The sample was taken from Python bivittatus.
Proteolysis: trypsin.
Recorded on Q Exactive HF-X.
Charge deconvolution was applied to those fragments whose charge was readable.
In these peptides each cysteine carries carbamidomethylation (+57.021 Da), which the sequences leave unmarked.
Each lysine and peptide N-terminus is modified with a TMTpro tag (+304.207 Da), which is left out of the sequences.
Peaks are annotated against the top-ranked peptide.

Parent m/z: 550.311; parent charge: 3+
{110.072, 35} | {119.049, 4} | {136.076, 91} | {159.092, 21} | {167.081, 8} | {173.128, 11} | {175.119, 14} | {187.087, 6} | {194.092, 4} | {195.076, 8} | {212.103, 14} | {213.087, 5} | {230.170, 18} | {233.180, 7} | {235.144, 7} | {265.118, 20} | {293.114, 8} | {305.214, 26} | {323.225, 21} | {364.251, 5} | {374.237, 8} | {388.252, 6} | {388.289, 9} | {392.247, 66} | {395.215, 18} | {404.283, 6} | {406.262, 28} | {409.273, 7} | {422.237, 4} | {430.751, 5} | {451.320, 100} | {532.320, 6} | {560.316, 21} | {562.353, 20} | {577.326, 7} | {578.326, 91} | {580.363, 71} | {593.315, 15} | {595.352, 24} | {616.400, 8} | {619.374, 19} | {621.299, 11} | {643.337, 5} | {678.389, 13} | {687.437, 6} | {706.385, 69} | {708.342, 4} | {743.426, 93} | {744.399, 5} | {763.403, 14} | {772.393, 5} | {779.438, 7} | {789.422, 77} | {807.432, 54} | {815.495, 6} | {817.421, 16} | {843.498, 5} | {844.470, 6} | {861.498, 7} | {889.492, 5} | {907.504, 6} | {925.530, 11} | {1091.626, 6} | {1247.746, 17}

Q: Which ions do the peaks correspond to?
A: immonium Y 136.076; immonium W 159.092; internal YE-CO 265.118; internal YE 293.114; cleaved tag 305.214; a1 364.251; b1 392.247; y1 451.320; b2-H2O 560.316; y2-H2O 562.353; b2 578.326; y2 580.363; a3 678.389; b3 706.385; y3 743.426; a4 779.438; b4-H2O 789.422; b4 807.432; y5-H2O 925.530

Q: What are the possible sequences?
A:
1) SWQTVYEK, 0.99